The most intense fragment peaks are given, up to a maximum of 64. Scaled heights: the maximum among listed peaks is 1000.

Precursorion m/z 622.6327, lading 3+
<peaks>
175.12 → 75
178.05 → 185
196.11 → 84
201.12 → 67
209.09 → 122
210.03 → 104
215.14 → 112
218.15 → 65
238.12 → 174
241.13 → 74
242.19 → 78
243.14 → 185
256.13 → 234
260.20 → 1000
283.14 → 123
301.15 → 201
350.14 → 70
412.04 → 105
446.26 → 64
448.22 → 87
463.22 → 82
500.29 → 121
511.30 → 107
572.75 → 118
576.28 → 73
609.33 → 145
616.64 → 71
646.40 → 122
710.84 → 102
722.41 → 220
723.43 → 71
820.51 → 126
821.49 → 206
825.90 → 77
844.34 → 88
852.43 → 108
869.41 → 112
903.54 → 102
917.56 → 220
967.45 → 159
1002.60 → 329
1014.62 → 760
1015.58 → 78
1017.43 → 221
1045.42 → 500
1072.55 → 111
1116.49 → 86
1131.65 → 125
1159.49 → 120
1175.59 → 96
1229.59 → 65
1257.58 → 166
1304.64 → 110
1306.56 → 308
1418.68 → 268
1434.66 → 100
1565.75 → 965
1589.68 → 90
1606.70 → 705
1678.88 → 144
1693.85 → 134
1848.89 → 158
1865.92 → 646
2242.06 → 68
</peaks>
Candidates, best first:
1. [+57.0215]-DKFNEC[+57.0215]GHVLYADIK - more likely than not, 80%
2. DK[+57.0215]FNEC[+57.0215]GHVLYADIK - less likely, 5%
Same sequence; the site is what is uncertain.
Source protein: Heterogeneous nuclear ribonucleoprotein M (HNRNPM, P52272)
Position in protein: 671-685
Taxon: Homo sapiens
Neutral mass: 1864.876 Da
Ions assigned, assuming the first: {"260.20": "y2", "1565.75": "y13", "1606.70": "b13", "1045.42": "b8", "1418.68": "y12", "1017.43": "a8", "722.41": "y6", "821.49": "y7", "301.15": "b2", "1257.58": "b10", "609.33": "y5", "1693.85": "y14", "283.14": "b2-H2O", "572.75": "b9²⁺", "1304.64": "y11", "1175.59": "y10", "1589.68": "b13-NH3", "448.22": "b3", "463.22": "int. LYAD", "242.19": "y2-H2O", "616.64": "prec-H2O³⁺", "350.14": "int. YAD", "446.26": "y4"}

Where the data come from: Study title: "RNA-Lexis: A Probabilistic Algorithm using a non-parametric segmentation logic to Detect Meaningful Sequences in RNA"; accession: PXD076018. Sampled organism(s): Homo sapiens. Proteolysis: trypsin. Data acquired on Orbitrap Exploris 480. The software merged each recognised isotope cluster into one peak at charge 1.